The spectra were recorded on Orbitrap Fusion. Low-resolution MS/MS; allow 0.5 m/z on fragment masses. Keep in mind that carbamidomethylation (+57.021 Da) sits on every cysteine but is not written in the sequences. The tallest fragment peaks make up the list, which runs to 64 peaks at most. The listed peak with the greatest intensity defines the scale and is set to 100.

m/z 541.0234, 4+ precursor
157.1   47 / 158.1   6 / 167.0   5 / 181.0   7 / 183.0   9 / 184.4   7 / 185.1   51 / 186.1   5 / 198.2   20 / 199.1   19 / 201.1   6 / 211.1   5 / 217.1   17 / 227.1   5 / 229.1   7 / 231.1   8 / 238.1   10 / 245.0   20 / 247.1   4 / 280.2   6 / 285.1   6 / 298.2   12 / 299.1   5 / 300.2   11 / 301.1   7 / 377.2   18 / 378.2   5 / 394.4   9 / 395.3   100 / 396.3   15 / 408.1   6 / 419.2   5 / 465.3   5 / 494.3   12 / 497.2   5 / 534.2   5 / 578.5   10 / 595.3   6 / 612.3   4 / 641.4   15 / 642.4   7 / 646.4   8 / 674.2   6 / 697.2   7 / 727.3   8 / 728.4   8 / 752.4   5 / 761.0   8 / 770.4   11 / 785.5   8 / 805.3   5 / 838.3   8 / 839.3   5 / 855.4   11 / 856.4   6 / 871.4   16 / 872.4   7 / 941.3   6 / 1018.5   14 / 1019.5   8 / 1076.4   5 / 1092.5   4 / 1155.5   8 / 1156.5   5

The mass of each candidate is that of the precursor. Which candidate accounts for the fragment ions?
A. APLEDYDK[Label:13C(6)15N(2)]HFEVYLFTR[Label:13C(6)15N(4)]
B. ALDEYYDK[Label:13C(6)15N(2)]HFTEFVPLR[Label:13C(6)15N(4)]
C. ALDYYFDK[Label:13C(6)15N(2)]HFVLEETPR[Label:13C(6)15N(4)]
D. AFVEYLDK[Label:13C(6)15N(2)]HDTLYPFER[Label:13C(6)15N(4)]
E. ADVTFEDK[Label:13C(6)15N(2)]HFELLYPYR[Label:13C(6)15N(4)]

B, that is, ALDEYYDK[Label:13C(6)15N(2)]HFTEFVPLR[Label:13C(6)15N(4)]. Compare the matched b and y ions: 6 for A, 16 for B, 6 for C, 6 for D and 3 for E.

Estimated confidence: 99%
Explained peaks: 157.1 -> a2; 185.1 -> y1 or b2; 198.2 -> y3(2+); 280.2 -> y2-18; 298.2 -> y2; 300.2 -> b3; 377.2 -> y3-18; 395.3 -> y3; 396.3 -> y3 13C; 494.3 -> y4; 578.5 -> y9(2+); 641.4 -> y5; 642.4 -> y5 13C; 646.4 -> y10(2+); 727.3 -> a6; 761.0 -> b12(2+); 770.4 -> y6; 785.5 -> y12(2+); 871.4 -> y7; 872.4 -> y7 13C; 1018.5 -> y8; 1019.5 -> y8 13C; 1155.5 -> y9; 1156.5 -> y9 13C